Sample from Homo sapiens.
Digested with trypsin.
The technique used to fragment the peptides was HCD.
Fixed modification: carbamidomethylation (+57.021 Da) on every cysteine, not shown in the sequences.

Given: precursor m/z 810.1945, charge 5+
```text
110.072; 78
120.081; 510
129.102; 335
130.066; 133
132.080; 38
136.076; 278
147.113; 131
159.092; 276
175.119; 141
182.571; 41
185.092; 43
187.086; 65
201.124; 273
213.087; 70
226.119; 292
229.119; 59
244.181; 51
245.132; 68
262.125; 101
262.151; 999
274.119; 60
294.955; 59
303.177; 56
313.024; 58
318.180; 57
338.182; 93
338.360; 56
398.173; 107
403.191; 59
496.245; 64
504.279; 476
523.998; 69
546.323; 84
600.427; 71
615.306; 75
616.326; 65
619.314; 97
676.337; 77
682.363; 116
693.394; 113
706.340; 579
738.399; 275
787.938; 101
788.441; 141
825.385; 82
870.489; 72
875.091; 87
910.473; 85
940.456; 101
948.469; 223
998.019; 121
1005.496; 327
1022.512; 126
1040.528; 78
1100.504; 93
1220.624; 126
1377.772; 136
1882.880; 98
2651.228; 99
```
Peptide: ETFNHLTSWLEDARQHSSSNMVIMLIGNKSDLESR selected as M+1 (prob. 80%)
Neutral mass: 4045.936 Da (M+1 peak)
Matched peaks:
```text
110.072; 78 [immonium H]
120.081; 510 [immonium F]
129.102; 335 [unknown]
130.066; 133 [unknown]
132.080; 38 [unknown]
136.076; 278 [unknown]
147.113; 131 [unknown]
159.092; 276 [immonium W]
175.119; 141 [y1]
182.571; 41 [unknown]
185.092; 43 [unknown]
187.086; 65 [unknown]
201.124; 273 [internal-DL-CO]
213.087; 70 [b2-H2O]
226.119; 292 [unknown]
229.119; 59 [internal-DL]
244.181; 51 [unknown]
245.132; 68 [internal-IM]
262.125; 101 [unknown]
262.151; 999 [y2]
274.119; 60 [internal-SW]
294.955; 59 [unknown]
303.177; 56 [unknown]
313.024; 58 [unknown]
318.180; 57 [unknown]
338.182; 93 [unknown]
338.360; 56 [unknown]
398.173; 107 [unknown]
403.191; 59 [unknown]
496.245; 64 [unknown]
504.279; 476 [y4]
523.998; 69 [unknown]
546.323; 84 [unknown]
600.427; 71 [unknown]
615.306; 75 [b10 2+]
616.326; 65 [y11 2+]
619.314; 97 [y5]
676.337; 77 [unknown]
682.363; 116 [unknown]
693.394; 113 [unknown]
706.340; 579 [y6]
738.399; 275 [y13 2+]
787.938; 101 [y14 2+]
788.441; 141 [y14 2+ iso1]
825.385; 82 [b7-H2O]
870.489; 72 [unknown]
875.091; 87 [unknown]
910.473; 85 [y16 2+]
940.456; 101 [unknown]
948.469; 223 [y8]
998.019; 121 [unknown]
1005.496; 327 [y9]
1022.512; 126 [unknown]
1040.528; 78 [unknown]
1100.504; 93 [unknown]
1220.624; 126 [unknown]
1377.772; 136 [unknown]
1882.880; 98 [unknown]
2651.228; 99 [unknown]
```